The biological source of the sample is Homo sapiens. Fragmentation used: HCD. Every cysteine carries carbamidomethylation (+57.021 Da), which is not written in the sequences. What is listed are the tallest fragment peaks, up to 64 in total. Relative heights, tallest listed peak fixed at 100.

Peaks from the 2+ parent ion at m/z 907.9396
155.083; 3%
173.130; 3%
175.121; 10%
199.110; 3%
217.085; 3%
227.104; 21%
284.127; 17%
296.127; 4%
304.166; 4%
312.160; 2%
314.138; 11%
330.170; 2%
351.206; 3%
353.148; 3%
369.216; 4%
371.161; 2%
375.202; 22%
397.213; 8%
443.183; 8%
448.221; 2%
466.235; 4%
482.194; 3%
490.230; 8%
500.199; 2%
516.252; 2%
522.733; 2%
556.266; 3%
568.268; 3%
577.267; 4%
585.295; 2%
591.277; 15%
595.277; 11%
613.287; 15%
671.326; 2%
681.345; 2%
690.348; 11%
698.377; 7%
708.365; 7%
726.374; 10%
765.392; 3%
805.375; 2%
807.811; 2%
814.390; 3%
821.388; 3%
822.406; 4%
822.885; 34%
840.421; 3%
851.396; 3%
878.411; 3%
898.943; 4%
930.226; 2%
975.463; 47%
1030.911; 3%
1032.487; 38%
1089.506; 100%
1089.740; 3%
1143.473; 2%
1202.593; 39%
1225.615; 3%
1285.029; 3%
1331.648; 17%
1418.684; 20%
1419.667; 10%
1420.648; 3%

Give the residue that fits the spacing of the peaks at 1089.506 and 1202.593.
The peaks are 113.087 apart, matching leucine or isoleucine (L/I) with residue mass 113.084.

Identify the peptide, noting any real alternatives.
LGPESQ[+0.9840]LGGPGMVTDAER
P(correct): 99%

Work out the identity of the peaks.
{"int. GP": 155.083, "y1": 175.121, "int. PE-CO": 199.110, "int. ES": 217.085, "int. PE": 227.104, "int. GPE": 284.127, "int. PES-H2O": 296.127, "y2": 304.166, "int. SQ[+0.9840]L-H2O": 312.160, "int. PES": 314.138, "int. SQ[+0.9840]L": 330.170, "a4": 369.216, "int. GPES": 371.161, "y3": 375.202, "b4": 397.213, "int. PESQ[+0.9840]": 443.183, "b5-H2O": 466.235, "y4": 490.230, "int. PESQ[+0.9840]L": 556.266, "a6": 585.295, "y5": 591.277, "b6-H2O": 595.277, "b6": 613.287, "y6": 690.348, "a7": 698.377, "b7-H2O": 708.365, "b7": 726.374, "b8-H2O": 765.392, "y7": 821.388, "b9-H2O": 822.406, "y16 2+": 822.885, "b9": 840.421, "y17 2+": 851.396, "y8": 878.411, "prec-H2O 2+": 898.943, "y9": 975.463, "y10": 1032.487, "y11": 1089.506, "y12": 1202.593, "y13": 1331.648, "y14": 1418.684}